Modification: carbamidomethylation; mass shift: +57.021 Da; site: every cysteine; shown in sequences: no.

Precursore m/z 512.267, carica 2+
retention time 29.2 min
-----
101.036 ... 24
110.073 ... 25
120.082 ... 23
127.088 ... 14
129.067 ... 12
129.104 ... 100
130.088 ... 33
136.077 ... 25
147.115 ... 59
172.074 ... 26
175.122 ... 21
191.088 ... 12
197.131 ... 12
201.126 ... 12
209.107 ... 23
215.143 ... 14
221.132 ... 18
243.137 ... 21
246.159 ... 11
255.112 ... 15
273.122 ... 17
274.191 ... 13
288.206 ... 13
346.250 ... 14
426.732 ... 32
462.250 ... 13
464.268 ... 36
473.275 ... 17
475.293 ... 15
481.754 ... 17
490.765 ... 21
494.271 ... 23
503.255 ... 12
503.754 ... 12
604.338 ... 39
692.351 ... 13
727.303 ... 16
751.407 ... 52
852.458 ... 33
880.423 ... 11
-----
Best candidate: (+43.01)-GATFEEAKK
P(correct): 85%
Alternative assignments: something else, probability 15%
PTMs: carbamylation on the N-terminus
Intensity explained: 56%
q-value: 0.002
Precursor neutral mass: 1022.519 Da
Residues the ladder does not order: A7-K8
Fragment ions:
  101.036 b1
  120.082 Imm-F
  129.104 y1-H2O
  130.088 y1-NH3
  147.115 y1
  172.074 b2
  255.112 b3-H2O
  273.122 b3
  346.250 y3
  426.732 y7++
  462.250 y8++
  475.293 y4
  503.255 prec-H2O++
  503.754 prec-NH3++
  604.338 y5
  751.407 y6
  852.458 y7

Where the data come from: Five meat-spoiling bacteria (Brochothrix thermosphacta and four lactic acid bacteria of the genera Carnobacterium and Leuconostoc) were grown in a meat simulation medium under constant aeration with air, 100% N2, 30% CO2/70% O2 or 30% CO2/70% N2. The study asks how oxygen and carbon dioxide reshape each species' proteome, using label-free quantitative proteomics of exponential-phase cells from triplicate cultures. Sample conditions: material: bacterial cells; medium: meat simulation medium; time: exponential growth phase. For digestion, trypsin was used. The mass spectrometer used was Q Exactive HF-X, with HCD as the fragmentation method.